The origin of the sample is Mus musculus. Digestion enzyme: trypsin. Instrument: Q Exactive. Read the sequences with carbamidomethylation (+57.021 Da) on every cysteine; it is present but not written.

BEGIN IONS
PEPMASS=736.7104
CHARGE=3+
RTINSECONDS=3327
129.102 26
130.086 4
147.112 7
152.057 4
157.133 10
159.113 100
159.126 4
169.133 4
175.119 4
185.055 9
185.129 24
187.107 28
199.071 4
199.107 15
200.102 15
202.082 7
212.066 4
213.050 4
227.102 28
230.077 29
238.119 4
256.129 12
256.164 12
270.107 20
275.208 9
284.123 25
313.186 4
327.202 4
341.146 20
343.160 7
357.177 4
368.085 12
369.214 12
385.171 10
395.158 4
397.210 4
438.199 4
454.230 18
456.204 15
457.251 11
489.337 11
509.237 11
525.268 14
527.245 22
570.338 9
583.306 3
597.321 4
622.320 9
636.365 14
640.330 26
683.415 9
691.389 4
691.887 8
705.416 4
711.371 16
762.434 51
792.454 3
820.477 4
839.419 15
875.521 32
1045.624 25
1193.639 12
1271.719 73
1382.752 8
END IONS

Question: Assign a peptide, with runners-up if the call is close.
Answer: SVS(+79.97)EAALAQPEGLLGTDTLKK (confidence 0.85) or S(+79.97)VSEAALAQPEGLLGTDTLKK (confidence 0.10)

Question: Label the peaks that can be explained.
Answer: 147.11 y1 +K; 275.21 y2 +K; 489.34 y4 +TL; 705.42 y6 +TD; 762.43 y7 +G; 875.52 y8 +L; 1045.62 y10 +GL; 1271.72 y12 +PE; 636.37 y12++; 792.45 y15++ +LAQ; 187.11 b2 +SV; 129.10 y1-H2O; 130.09 y1-NH3; 1382.75 y13-NH3; 691.39 y13-H2O++; 691.89 y13-NH3++; 256.13 b3-H3PO4; 385.17 b4-H3PO4; 456.20 b5-H3PO4; 527.25 b6-H3PO4; 640.33 b7-H3PO4; 711.37 b8-H3PO4; 839.42 b9-H3PO4; 159.11 a2; 157.13 AL-CO internal; 185.13 AL internal; 199.11 PE-CO internal; 200.10 AQ internal; 227.10 PE internal; 256.16 AAL internal; 284.12 PEG internal; 313.19 LAQ internal; 327.20 AALA internal; 368.09 S(+79.97)EA internal; 397.21 PEGL internal